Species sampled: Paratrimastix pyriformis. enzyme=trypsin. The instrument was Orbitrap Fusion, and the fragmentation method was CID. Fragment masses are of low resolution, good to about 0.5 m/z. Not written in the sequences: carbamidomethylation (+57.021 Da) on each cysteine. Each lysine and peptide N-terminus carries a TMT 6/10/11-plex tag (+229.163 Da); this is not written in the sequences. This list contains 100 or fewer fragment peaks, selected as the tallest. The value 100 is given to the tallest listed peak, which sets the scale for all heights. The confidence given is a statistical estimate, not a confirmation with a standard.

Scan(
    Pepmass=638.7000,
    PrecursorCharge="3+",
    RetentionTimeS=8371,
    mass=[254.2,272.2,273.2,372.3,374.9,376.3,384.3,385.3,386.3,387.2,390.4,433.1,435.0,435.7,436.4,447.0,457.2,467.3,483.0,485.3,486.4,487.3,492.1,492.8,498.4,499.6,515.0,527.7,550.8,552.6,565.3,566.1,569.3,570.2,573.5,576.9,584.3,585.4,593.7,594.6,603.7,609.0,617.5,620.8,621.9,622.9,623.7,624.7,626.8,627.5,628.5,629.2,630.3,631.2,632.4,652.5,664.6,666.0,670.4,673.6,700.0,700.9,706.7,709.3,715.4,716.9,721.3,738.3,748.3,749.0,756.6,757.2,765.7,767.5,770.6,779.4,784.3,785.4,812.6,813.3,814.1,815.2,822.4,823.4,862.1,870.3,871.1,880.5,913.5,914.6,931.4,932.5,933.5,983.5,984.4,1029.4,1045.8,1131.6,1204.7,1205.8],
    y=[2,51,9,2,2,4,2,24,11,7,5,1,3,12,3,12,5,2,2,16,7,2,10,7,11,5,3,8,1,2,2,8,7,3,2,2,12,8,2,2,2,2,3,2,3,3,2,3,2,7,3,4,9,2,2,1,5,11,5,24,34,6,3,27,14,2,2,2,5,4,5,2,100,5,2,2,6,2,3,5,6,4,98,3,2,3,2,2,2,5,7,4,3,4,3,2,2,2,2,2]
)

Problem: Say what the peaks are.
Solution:
y(2) +PR 272.2
y(3) +I 385.3
y(4) +L 498.4
y(5) +A 569.3
y(6) +T 670.4
y(8) +FN 931.4
y(10) +CL 1204.7
y(12)(2+) +PQ 715.4
b(2) +AA 372.3
b(3) +I 485.3
b(6)(2+) +PQC 435.7
b(7) +L 983.5
b(7)(2+) 492.1
b(8)(2+) +F 566.1
b(10)(2+) +NT 673.6
b(11)(2+) +A 709.3
b(12)(2+) +L 765.7
b(13)(2+) +I 822.4
b(11)-18(2+) 700.0
b(3) 13C 486.4
y(5) 13C 570.2
y(8) 13C 932.5

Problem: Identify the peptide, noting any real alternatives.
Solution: AAIPQCLFNTALIPR
ID confidence: 99%
Close rivals: none

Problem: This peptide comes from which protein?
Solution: Actin-related protein 4 - ARP4 (PAPYR_6101, A0ABQ8UG80), residues 411 to 425.